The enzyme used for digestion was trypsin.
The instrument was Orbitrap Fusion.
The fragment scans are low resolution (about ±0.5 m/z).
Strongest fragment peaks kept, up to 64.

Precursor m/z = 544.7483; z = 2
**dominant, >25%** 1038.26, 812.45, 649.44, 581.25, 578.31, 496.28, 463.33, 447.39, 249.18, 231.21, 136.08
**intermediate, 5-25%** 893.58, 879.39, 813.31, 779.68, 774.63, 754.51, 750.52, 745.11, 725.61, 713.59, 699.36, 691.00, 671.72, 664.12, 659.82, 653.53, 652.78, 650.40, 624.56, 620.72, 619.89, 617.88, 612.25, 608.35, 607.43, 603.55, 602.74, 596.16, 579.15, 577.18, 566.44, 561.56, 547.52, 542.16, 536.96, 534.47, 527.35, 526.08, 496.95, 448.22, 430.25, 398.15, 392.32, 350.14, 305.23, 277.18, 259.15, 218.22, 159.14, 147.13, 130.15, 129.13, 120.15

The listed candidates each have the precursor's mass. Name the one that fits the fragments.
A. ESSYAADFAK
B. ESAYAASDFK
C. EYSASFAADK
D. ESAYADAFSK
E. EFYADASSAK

Choose E, EFYADASSAK.

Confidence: high
Assignments: immonium F (120.15), y1-18 (129.13), immonium Y (136.08), y1 (147.13), y2 (218.22), a2 (249.18), b2-18 (259.15), b2 (277.18), y3 (305.23), y4 (392.32), y5 (463.33), y6 (578.31), y6 iso1 (579.15), y7 (649.44), y7 iso1 (650.40), y8 (812.45), y8 iso1 (813.31)